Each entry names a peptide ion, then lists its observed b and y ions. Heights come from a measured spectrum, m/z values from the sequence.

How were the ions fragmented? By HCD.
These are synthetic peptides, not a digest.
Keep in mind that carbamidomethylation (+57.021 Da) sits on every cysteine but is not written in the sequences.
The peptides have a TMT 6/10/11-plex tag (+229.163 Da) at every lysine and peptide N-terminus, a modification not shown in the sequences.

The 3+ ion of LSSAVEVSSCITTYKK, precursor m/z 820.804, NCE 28
343.254 100 [b(1)]
367.270 10 [y(2)(2+)]
376.276 90 [y(1)]
430.286 28 [b(2)]
448.802 17 [y(3)(2+)]
499.326 40 [y(4)(2+)]
517.318 21 [b(3)]
549.850 49 [y(5)(2+)]
588.355 42 [b(4)]
606.392 27 [y(6)(2+)]
686.407 33 [y(7)(2+)]
687.424 43 [b(5)]
729.923 32 [y(8)(2+)]
733.534 39 [y(2)]
773.439 46 [y(9)(2+)]
816.466 83 [b(6)]
822.973 64 [y(10)(2+)]
887.495 36 [y(11)(2+)]
896.597 29 [y(3)]
915.535 40 [b(7)]
937.029 26 [y(12)(2+)]
972.547 25 [y(13)(2+)]
997.645 24 [y(4)]
1002.567 11 [b(8)]
1016.063 27 [y(14)(2+)]
1043.069 38 [b(15)(2+)]
1059.579 66 [y(15)(2+)]
1089.599 10 [b(9)]
1098.692 42 [y(5)]
1211.776 9 [y(6)]
1249.630 8 [b(10)]
1545.871 8 [y(9)]

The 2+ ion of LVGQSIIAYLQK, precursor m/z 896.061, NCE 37
343.254 100 [b(1)]
376.276 56 [y(1)]
442.323 52 [b(2)]
499.344 23 [b(3)]
504.334 47 [y(2)]
617.418 43 [y(3)]
627.403 37 [b(4)]
714.435 55 [b(5)]
780.482 40 [y(4)]
827.519 51 [b(6)]
851.519 48 [y(5)]
940.603 43 [b(7)]
964.603 32 [y(6)]
1011.640 44 [b(8)]
1077.687 10 [y(7)]
1164.719 16 [y(8)]
1174.703 22 [b(9)]
1287.787 11 [b(10)]
1292.778 5 [y(9)]
1349.799 21 [y(10)]
1415.846 5 [b(11)]
1448.867 14 [y(11)]

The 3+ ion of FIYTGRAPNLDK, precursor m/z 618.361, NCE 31
376.276 54 [y(1)]
377.239 27 [b(1)]
408.245 23 [y(5)(2+)]
443.763 4 [y(6)(2+)]
484.282 36 [b(6)(2+)]
490.323 21 [b(2)]
491.303 21 [y(2)]
519.800 9 [b(7)(2+)]
550.325 5 [y(8)(2+)]
600.849 9 [y(9)(2+)]
604.387 18 [y(3)]
653.386 16 [b(3)]
681.890 6 [b(10)(2+)]
682.380 36 [y(10)(2+)]
718.430 9 [y(4)]
738.922 50 [y(11)(2+)]
739.404 100 [b(11)(2+)]
754.434 9 [b(4)]
811.455 5 [b(5)]
815.482 37 [y(5)]
886.520 19 [y(6)]

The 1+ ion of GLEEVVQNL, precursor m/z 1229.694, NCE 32
287.192 8 [b(1)]
374.203 1 [y(3)]
400.276 15 [b(2)]
529.318 31 [b(3)]
658.361 100 [b(4)]
757.429 100 [b(5)]
856.498 62 [b(6)]
984.556 30 [b(7)]
1098.599 13 [b(8)]

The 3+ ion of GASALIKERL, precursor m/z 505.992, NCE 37
288.203 45 [y(2)]
358.229 9 [b(2)]
445.261 27 [b(3)]
516.298 100 [b(4)]
536.358 18 [y(7)(2+)]
550.366 73 [b(7)(2+)]
614.887 64 [b(8)(2+)]
615.393 55 [y(9)(2+)]
629.382 73 [b(5)]

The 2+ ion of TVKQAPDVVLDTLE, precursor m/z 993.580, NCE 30
148.060 1 [y(1)]
261.145 5 [y(2)]
331.218 2 [b(1)]
362.192 2 [y(3)]
430.286 2 [b(2)]
590.303 2 [y(5)]
599.863 51 [b(7)(2+)]
649.398 39 [b(8)(2+)]
698.932 72 [b(9)(2+)]
755.474 42 [b(10)(2+)]
787.544 3 [b(3)]
812.987 100 [b(11)(2+)]
863.511 57 [b(12)(2+)]
915.603 5 [b(4)]
920.053 20 [b(13)(2+)]
986.640 12 [b(5)]
1000.520 3 [y(9)]
1198.720 4 [b(7)]
1297.788 6 [b(8)]
1396.856 7 [b(9)]
1509.940 3 [b(10)]
1624.967 2 [b(11)]

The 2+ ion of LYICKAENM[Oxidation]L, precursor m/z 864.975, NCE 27
279.137 9 [y(2)]
343.254 85 [b(1)]
393.180 7 [y(3)]
506.318 41 [b(2)]
568.849 28 [b(5)(2+)]
604.367 29 [b(6)(2+)]
619.402 39 [b(3)]
668.889 100 [b(7)(2+)]
725.910 54 [b(8)(2+)]
779.432 11 [b(4)]
799.428 98 [b(9)(2+)]
1110.548 32 [y(7)]
1223.633 17 [y(8)]
1386.696 29 [y(9)]